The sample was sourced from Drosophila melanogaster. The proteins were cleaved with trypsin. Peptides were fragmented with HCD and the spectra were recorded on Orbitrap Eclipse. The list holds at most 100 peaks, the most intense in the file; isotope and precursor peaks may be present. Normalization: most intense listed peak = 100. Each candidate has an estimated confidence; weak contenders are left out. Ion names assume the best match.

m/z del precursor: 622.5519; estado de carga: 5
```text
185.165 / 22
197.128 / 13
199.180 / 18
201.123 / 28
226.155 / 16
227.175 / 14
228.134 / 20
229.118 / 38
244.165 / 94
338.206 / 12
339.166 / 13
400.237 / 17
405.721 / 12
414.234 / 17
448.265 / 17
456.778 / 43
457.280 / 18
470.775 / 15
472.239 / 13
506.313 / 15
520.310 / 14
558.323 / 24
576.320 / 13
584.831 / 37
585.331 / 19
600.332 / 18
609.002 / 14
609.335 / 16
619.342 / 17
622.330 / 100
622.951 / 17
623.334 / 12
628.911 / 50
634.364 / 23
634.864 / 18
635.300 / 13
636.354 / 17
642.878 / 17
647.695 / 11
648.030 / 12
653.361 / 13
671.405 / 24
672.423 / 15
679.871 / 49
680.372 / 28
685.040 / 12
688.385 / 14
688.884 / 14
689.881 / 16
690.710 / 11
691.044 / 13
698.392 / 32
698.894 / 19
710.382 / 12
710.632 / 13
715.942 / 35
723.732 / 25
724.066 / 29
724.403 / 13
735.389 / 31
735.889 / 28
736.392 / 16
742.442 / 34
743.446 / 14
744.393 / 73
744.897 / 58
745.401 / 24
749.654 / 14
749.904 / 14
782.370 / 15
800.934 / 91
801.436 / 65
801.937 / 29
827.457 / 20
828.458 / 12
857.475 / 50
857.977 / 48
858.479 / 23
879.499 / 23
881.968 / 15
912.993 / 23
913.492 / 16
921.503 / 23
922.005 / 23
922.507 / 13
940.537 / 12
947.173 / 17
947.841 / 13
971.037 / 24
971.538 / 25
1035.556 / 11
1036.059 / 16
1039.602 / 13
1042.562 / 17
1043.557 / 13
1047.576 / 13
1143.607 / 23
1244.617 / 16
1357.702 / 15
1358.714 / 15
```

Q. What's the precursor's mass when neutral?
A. Mass (neutral) 3107.723 Da, computed as (m/z − 1.00728) × 5.

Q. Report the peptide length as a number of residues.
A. A total of 27 residues.

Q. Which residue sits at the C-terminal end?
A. Lysine [K].

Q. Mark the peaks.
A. {"199.180": "int LL-CO", "201.123": "int LS", "226.155": "y2-H2O", "227.175": "int LL", "228.134": "int NL", "229.118": "int LD", "244.165": "y2", "405.721": "b7-NH3++", "414.234": "b7++", "470.775": "b8++", "472.239": "b4", "520.310": "b9++", "558.323": "y5", "576.320": "b10-NH3++", "584.831": "b10++", "585.331": "b10++ iso1", "600.332": "b5", "634.364": "b11++", "634.864": "b11++ iso1", "636.354": "y11++", "647.695": "y17+++", "648.030": "y17+++ iso1", "671.405": "y6", "679.871": "y12++", "680.372": "y12++ iso1", "689.881": "b12-NH3++", "690.710": "y18+++", "691.044": "y18+++ iso1", "698.392": "b12++", "698.894": "b12++ iso1", "723.732": "y19+++", "724.066": "y19+++ iso1", "724.403": "y19+++ iso2", "735.389": "y13-H2O++", "735.889": "y13-H2O++ iso1", "736.392": "y13-H2O++ iso2", "742.442": "y7", "743.446": "y7 iso1", "744.393": "y13++", "744.897": "y13++ iso1", "745.401": "y13++ iso2", "800.934": "y14++", "801.436": "y14++ iso1", "801.937": "y14++ iso2", "827.457": "b7", "828.458": "b7 iso1", "857.475": "y15++", "857.977": "y15++ iso1", "858.479": "y15++ iso2", "879.499": "y8", "912.993": "y16-NH3++", "913.492": "y16-NH3++ iso1", "921.503": "y16++", "922.005": "y16++ iso1", "922.507": "y16++ iso2", "940.537": "b8", "971.037": "y17++", "971.538": "y17++ iso1", "1035.556": "y18++", "1036.059": "y18++ iso1", "1039.602": "b9", "1042.562": "y9", "1043.557": "y9 iso1", "1143.607": "y10"}

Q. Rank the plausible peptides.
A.
  KLDDKNLLVEVQLLESKTYHALSNLPK 0.99

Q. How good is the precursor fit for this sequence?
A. m/z (calc) = 622.5519; error = 0.0 ppm.

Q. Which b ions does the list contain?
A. b4, b5, b7, b8, b9, b10, b11 and b12.

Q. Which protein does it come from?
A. 26S proteasome non-ATPase regulatory subunit 11 (Rpn6, Q7KLV9), residues 159 to 185.